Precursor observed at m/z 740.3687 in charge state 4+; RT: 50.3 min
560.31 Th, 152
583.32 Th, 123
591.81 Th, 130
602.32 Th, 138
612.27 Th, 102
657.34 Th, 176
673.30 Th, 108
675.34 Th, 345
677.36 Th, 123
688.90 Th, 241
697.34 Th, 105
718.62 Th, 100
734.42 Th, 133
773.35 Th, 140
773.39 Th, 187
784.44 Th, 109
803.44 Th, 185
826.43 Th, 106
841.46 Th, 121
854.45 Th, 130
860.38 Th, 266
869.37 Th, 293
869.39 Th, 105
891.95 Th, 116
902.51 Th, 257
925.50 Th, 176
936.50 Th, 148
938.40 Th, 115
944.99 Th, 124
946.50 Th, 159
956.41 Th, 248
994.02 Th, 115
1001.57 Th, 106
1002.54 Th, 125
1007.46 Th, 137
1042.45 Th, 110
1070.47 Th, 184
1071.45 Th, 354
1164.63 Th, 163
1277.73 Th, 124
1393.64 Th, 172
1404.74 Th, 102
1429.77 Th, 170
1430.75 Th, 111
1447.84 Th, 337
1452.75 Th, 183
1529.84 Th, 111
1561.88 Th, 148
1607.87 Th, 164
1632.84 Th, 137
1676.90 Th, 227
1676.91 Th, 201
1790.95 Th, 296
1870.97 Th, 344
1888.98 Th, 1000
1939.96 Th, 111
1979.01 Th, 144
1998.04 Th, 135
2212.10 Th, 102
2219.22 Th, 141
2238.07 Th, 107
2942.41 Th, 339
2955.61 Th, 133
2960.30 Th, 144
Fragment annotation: y5 = 560.31, y6 +D = 675.34, y7 +K = 803.44, y8 +V = 902.51, y9 +V = 1001.57, y10 +Y = 1164.63, y11 +L = 1277.73, y12^2 +V = 688.90, y13 +A = 1447.84, y14 +N = 1561.88, y15 +D = 1676.90, y17 +PD = 1888.98, y17^2 = 944.99, b5 = 697.34, b7 +GD = 869.39, b8 +S = 956.41, b9 +N = 1070.47, y6-H2O = 657.34, y17-H2O = 1870.97, y17-NH3^2 = 936.50, b8-H2O = 938.40
Peptide matches:
1) TYRFEGDSNPDDNAVLYVVKDTLGNR - very strong
Molecular formula: C128H196N36O45
Theoretical neutral mass: 2957.4155 Da
Precursor mass error: +10.2 ppm
Intensity explained: 42%
Bond coverage: 15 of 25
Order not fixed by the main ion series: T1-E5, G6-D7, P10-D11, T22-R26

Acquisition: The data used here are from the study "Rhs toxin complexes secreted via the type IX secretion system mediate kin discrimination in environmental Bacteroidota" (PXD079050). Organism of origin: Chryseobacterium nematophagum. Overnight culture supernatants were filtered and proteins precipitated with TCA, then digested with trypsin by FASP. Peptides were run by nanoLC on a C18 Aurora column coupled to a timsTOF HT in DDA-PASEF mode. The sample: material: culture supernatant (secreted proteins); time: overnight culture; extract: TCA precipitation. Digest: trypsin. Which instrument? timsTOF HT.